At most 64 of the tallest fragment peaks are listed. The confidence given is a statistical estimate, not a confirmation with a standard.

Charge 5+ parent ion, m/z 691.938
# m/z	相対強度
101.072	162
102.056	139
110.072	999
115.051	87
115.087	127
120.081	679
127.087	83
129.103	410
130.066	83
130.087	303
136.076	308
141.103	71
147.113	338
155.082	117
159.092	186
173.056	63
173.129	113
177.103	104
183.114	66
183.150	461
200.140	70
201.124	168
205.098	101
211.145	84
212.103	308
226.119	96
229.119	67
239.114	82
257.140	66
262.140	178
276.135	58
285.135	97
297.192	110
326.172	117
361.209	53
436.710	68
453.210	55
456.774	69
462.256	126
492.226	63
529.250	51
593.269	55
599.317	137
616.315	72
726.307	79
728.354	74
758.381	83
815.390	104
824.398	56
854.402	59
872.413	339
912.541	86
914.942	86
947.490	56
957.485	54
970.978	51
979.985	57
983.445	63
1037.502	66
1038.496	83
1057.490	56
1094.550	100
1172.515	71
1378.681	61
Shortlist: {"GGPLDGTYRLIQFHFHWGSLDGQGSEHTVDK via the M+1 peak": "highly likely, 90%"}
Molecular formula: C155H224N44O47
Monoisotopic mass: 3453.6491 Da
Explained intensity: 79%
Bonds covered: 12 of 30
From protein: Carbonic anhydrase 2 (CA2, P00918)
Fragment assignments:
* 110.07 = imm(H)
* 120.08 = imm(F)
* 183.15 = int. PL-CO
* 129.10 = y1-H2O
* 872.41 = y8
* 147.11 = y1
* 212.10 = b3
* 136.08 = imm(Y)
* 130.09 = y1-NH3
* 159.09 = imm(W)
* 262.14 = y2
* 201.12 = int. SL
* 101.07 = imm(Q)
* 102.06 = imm(E)
* 599.32 = y5
* 462.26 = y4
* 155.08 = int. GP
* 326.17 = int. PLD
* 173.13 = int. SL-CO
* 815.39 = y7
* 285.14 = int. FH
* 115.05 = b2
* 211.15 = int. PL
* 127.09 = int. GP-CO
* 239.11 = int. HT
* 728.35 = y6
* 1172.52 = y11
* 436.71 = y8++
* 229.12 = int. LD
* 257.14 = int. FH-CO
* 183.11 = int. SL-H2O
* 173.06 = int. DG
* 492.23 = y9-NH3++
* 983.45 = y9-NH3
* 854.40 = y8-H2O
* 276.14 = int. QF
* 1057.49 = y10
* 453.21 = int. HTVD
* 361.21 = y3
* 529.25 = y10++

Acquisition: The sample was taken from Homo sapiens. The study develops a proteomic method to map SUMO2 modification sites on a proteome-wide scale. Human cells expressing 6His-tagged SUMO2 with a T90K mutation were used; SUMO2-conjugated proteins were purified and digested, and diGly-lysine remnant peptides were immunoprecipitated and analysed by LC-MS/MS, with heat shock among the conditions. Sample conditions: material: cells; method: Q Exactive LC-MS/MS. Tandem mass spectra were obtained by HCD.